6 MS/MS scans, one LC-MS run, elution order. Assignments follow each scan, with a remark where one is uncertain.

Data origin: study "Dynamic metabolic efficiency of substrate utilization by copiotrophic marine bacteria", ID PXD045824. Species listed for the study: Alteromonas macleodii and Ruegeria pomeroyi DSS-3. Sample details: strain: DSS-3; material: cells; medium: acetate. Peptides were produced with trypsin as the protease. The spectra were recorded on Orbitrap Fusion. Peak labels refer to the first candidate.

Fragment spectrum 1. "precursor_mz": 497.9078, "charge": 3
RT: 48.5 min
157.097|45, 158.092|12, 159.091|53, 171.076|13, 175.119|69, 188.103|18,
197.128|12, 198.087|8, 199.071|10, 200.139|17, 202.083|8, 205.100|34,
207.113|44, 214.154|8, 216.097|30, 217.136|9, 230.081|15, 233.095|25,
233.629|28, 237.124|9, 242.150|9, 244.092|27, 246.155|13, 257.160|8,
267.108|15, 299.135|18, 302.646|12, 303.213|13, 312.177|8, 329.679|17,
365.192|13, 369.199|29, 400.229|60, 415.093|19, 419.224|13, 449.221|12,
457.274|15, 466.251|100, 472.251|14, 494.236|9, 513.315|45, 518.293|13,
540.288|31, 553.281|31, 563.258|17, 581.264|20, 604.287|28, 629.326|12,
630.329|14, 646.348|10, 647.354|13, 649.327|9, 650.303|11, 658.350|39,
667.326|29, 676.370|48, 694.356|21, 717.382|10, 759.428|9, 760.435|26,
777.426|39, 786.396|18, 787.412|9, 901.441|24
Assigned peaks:
175.119 y1 +R
312.177 y2 +H
369.199 y3 +G
466.251 y4 +P
233.629 y4 2+
553.281 y5 +S
667.326 y6 +N
365.192 b3 +NLH
494.236 b4 +E
581.264 b5 +S
694.356 b6 +L
158.092 y1-NH3
449.221 y4-NH3
650.303 y6-NH3
563.258 b5-H2O
200.139 a2
299.135 int(NSP)
Proposed peptide: NLHESLMNSPGHR
Conf.: secure
PTMs: none; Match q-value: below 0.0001; Protein: PaxA, putative (SPO0227, Q5LX13); Observed mass: 1490.702 Da

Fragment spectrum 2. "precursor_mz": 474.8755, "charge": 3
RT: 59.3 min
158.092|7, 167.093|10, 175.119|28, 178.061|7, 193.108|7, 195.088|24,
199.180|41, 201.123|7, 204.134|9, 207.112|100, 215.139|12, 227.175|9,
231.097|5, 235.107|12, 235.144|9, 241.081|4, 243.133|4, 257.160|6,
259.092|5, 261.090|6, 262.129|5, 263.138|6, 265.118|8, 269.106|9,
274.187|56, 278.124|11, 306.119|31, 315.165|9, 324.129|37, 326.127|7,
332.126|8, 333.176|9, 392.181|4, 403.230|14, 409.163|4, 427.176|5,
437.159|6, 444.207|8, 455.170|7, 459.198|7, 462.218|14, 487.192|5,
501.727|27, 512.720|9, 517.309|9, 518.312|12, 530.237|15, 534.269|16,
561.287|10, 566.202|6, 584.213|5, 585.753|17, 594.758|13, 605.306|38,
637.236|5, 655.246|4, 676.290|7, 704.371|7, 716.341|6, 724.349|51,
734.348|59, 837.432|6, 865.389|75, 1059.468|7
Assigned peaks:
175.119 y1 +R
274.187 y2 +V
403.230 y3 +E
534.269 y4 +M
605.306 y5 +A
734.348 y6 +E
865.389 y7 +M
501.727 y8 2+ +H
1059.468 y9 +G
530.237 y9 2+
594.758 y10 2+ +E
676.290 y11 2+ +Y
235.107 b2 +AY
158.092 y1-NH3
257.160 y2-NH3
716.341 y6-H2O
585.753 y10-H2O 2+
207.112 a2
167.093 int(GH-CO)
195.088 int(GH)
261.090 int(ME)
269.106 int(HM)
306.119 int(EGH-H2O)
324.129 int(EGH)
326.127 int(GHM)
332.126 int(MEA)
455.170 int(EGHM)
487.192 int(YEGH)
Proposed peptide: AYEGHMEAMEVR
Conf.: secure
PTMs: none; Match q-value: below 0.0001; Protein: Methionine--tRNA ligase (metG, Q5LTL1); Observed mass: 1421.605 Da
Probable co-eluting peptide: LIYVEEGK [z=2] - y2 204.134, b2 227.175, y3 333.176, y4 462.218, y5 561.287, y6 724.349, y7 837.432

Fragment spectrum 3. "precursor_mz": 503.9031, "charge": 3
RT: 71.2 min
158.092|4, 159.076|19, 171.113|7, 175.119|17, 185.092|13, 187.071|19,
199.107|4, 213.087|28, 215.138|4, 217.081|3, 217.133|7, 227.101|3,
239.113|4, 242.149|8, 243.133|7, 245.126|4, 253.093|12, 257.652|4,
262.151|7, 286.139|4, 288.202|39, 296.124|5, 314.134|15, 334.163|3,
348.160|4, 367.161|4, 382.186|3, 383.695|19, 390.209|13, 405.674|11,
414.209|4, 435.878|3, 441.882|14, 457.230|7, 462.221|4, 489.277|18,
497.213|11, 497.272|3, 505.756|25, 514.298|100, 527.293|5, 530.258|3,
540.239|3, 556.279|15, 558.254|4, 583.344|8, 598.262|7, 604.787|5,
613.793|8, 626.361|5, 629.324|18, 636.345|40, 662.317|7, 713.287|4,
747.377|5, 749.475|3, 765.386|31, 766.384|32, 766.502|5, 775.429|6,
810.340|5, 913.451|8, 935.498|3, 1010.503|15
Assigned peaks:
175.119 y1 +R
288.202 y2 +L
514.298 y4 +PE
257.652 y4 2+
629.324 y5 +D
766.384 y6 +H
383.695 y6 2+
913.451 y7 +F
457.230 y7 2+
1010.503 y8 +P
505.756 y8 2+
556.279 y9 2+ +T
613.793 y10 2+ +D
662.317 y11 2+ +P
441.882 y11 3+
187.071 b2 +AD
158.092 y1-NH3
497.272 y4-NH3
604.787 y10-H2O 2+
159.076 a2
171.113 int(TP-CO)
185.092 int(DP-CO)
199.107 int(TP)
213.087 int(DP)
215.138 int(EL-CO)
217.081 int(DT)
217.133 int(PF-CO)
227.101 int(PE)
243.133 int(EL)
245.126 int(PF)
253.093 int(HD)
296.124 int(PDT-H2O)
314.134 int(PDT)
382.186 int(PFH)
497.213 int(PFHD)
558.254 int(PDTPF)
Proposed peptide: ADPDTPFHDPELR
Conf.: secure
PTMs: none; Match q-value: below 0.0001; Protein: Rhodanese-like domain protein (SPO2945, Q5LPA3); Observed mass: 1508.687 Da

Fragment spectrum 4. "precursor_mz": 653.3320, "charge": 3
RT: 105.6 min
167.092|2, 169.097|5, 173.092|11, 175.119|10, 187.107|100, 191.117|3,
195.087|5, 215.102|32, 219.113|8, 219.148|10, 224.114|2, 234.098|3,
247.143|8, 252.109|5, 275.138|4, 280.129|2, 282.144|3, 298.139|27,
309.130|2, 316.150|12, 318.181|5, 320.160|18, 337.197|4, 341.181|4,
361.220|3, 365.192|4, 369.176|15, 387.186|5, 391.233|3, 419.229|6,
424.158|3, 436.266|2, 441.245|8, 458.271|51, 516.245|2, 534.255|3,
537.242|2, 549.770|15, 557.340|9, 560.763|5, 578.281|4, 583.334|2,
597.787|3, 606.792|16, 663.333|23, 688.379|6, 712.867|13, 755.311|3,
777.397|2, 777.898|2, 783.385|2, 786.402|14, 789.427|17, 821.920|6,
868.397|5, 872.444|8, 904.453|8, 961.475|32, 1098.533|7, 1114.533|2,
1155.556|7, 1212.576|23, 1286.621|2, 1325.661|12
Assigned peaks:
175.119 y1 +R
361.220 y3 +SV
458.271 y4 +P
557.340 y5 +V
688.379 y6 +M
789.427 y7 +T
904.453 y8 +D
961.475 y9 +G
1098.533 y10 +H
549.770 y10 2+
1155.556 y11 +G
578.281 y11 2+
1212.576 y12 +G
606.792 y12 2+
1325.661 y13 +L
663.333 y13 2+
712.867 y14 2+ +V
786.402 y15 2+ +F
821.920 y16 2+ +A
872.444 y17 2+ +T
215.102 b2 +DV
316.150 b3 +T
387.186 b4 +A
534.255 b5 +F
441.245 y4-NH3
597.787 y12-H2O 2+
777.397 y15-H2O 2+
298.139 b3-H2O
369.176 b4-H2O
516.245 b5-H2O
187.107 a2
167.092 int(GH-CO)
173.092 int(TA)
191.117 int(AF-CO)
195.087 int(GH)
219.113 int(AF)
219.148 int(FV-CO)
247.143 int(FV)
252.109 int(GGH)
309.130 int(GGHG)
318.181 int(AFV)
320.160 int(TAF)
365.192 int(LGGH)
419.229 int(VTAF)
777.898 y15-H2O 2+ 13C
Proposed peptide: DVTAFVLGGHGDTMVPSVR
Conf.: secure
PTMs: none; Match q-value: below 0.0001; Protein: Malate dehydrogenase (mdh, Q5LXE1); Observed mass: 1956.974 Da

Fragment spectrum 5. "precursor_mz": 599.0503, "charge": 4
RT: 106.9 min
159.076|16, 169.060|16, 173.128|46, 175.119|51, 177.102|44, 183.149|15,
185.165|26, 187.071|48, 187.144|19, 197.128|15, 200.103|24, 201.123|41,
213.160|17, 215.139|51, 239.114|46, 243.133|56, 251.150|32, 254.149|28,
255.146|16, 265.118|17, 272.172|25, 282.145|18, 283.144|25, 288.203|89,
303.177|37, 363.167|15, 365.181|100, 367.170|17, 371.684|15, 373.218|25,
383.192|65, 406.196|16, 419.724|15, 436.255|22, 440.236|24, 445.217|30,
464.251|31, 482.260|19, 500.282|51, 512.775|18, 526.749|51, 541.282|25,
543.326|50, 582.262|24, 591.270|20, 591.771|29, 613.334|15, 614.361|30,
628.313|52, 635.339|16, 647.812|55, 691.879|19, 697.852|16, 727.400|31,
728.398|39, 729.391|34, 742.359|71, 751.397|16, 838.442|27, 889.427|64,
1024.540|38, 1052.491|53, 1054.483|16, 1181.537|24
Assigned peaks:
613.334 y5
464.251 y8 2+ +NTV
1024.540 y9 +P
512.775 y9 2+
729.391 b7
177.102 y3-H2O 2+
482.260 b5-NH3
Proposed peptide: VNATLTEMYAQFPNTVEISHK
Conf.: uncertain
Observed mass: 2392.172 Da
Probable co-eluting peptide: EGLTVLEYFNSTHGAR [z=3] - y1 175.119, b2 187.071, y3 303.177, y4 440.236, y7 742.359, y8 889.427, y9 1052.491, y10 1181.537

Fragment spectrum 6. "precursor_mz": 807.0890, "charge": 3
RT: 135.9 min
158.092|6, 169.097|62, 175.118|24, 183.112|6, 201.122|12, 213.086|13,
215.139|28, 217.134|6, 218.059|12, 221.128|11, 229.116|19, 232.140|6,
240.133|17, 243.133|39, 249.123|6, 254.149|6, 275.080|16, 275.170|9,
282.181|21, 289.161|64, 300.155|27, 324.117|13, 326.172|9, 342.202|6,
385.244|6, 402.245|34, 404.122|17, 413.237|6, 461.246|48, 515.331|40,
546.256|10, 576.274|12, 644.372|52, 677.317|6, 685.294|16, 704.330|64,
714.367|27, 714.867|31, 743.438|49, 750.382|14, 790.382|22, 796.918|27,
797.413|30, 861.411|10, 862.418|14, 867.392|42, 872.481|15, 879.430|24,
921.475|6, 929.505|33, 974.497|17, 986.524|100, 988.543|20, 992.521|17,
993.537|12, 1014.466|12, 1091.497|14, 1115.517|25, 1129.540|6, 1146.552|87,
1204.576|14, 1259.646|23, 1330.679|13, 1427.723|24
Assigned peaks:
175.118 y1 +R
232.140 y2 +G
289.161 y3 +G
402.245 y4 +L
515.331 y5 +L
644.372 y6 +E
743.438 y7 +V
872.481 y8 +E
929.505 y9 +G
986.524 y10 +G
1146.552 y11 +C(cam)
1259.646 y12 +I
1330.679 y13 +A
1427.723 y14 +P
714.367 y14 2+
243.133 b2 +IE
413.237 b4 +LG
921.475 b8
992.521 b9 +A
158.092 y1-NH3
1129.540 y11-NH3
797.413 y16-H2O 2+
790.382 b7-H2O
974.497 b9-H2O
215.139 a2
385.244 a4
169.097 int(AP)
201.122 int(EV-CO)
218.059 int(C(cam)G)
229.116 int(EV)
240.133 int(APA)
275.080 int(C(cam)GG)
282.181 int(LAP)
300.155 int(ELG)
342.202 int(VEL)
404.122 int(C(cam)GGE)
714.867 y14 2+ 13C
Proposed peptide: IELGTYMLAPAIC(cam)GGEVELLGGR
Conf.: probable
PTMs: carbamidomethylation on C13; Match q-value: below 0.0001; Protein: UDP-N-acetylglucosamine 1-carboxyvinyltransferase (murA, Q5LL90); Observed mass: 2418.245 Da